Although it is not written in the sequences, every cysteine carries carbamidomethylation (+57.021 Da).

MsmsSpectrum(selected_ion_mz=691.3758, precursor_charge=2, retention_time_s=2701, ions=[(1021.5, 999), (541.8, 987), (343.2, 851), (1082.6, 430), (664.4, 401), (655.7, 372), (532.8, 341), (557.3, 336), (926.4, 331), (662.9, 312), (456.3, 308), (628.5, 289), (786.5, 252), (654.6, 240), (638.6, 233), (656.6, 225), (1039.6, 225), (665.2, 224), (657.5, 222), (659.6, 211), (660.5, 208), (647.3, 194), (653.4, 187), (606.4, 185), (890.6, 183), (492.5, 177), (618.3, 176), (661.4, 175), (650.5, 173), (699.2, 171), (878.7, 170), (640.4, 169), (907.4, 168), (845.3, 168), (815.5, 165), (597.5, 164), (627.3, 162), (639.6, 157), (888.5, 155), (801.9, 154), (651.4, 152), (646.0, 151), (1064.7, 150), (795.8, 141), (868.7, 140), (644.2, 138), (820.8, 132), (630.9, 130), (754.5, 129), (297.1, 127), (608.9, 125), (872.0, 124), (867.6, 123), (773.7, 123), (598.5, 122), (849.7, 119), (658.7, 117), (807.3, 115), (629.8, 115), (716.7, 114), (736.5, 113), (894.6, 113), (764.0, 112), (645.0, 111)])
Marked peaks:
- y3, 343.2
- y4, 456.3
- y5, 557.3
- y6, 628.5
- y8, 786.5
- y11, 1082.6
- y11++, 541.8
- b8, 754.5
- b10, 926.4
- b11, 1039.6
- b8-H2O, 736.5
- b11-H2O, 1021.5
Putative peptide: [+27.9949]-SALPAQSAATLPAR
Est. probability: 0.75
Alternatives: S[+27.9949]ALPAQSAATLPAR (prob. 0.10)
These differ only in where the modification sits.
Protein's organism: Rattus norvegicus
Neutral mass: 1380.737 Da

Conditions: Source organism: Rattus norvegicus. Experimental condition: material: brain membranes; extract: affinity purified protein complexes, in-gel tryptic digest. Cleavage enzyme: trypsin. Source instrument: LTQ Orbitrap Elite. Fragments were measured at unit resolution, so match them within 0.5 m/z.